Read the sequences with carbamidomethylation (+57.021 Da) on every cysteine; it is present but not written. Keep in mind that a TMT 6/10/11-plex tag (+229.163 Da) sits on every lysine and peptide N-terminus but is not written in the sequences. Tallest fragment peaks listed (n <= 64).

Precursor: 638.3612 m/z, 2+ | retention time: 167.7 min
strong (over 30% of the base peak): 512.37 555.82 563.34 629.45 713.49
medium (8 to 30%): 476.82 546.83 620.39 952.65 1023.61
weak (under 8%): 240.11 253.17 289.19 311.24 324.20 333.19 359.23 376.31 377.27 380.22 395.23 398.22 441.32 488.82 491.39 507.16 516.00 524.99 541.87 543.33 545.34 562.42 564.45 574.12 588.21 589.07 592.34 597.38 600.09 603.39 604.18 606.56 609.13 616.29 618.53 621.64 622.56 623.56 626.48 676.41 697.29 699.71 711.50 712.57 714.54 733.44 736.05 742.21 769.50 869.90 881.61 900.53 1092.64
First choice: EALGIPAAASF - secure, 99%
Modifications: only the fixed ones
Calculated mass: 1274.7073 Da
Precursor mass error: +0.4 ppm
Share of listed intensity explained: 55%
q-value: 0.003
From protein: Bifunctional purine biosynthesis protein ATIC (ATIC, P31939)
Location: 255-265
Protein's organism: Homo sapiens
Neutral mass: 1274.708 Da
Cleavage: one end was not made by the enzyme
Order not shown by the fragments: E1-L3, G4-I5, P6-A7, S10-F11
Matched peaks:
y2	253.17
y3	324.20
b3	543.33
y6-H2O	545.34
y6	563.34
y6 isotope	564.45
precursor-H2O 2+	629.45
b5	713.49
b5 isotope	714.54
y8	733.44
b7	881.61
b8	952.65
b9	1023.61

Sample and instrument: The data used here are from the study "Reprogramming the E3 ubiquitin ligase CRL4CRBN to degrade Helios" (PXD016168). Sample organism: Homo sapiens. The sample: run type: fraction series; strain: Jurkat; material: cells; health: T-cell acute lymphoblastic leukemia cell line; time: 4 hours; tmt channels: vehicle (DMSO) x3, ALV1 1 µM, ALV2 1 µM; fraction: 10. The protease used was trypsin. Mass spectrometer Orbitrap Fusion Lumos, fragmentation CID. Fragments were measured at unit resolution, so match them within 0.5 m/z.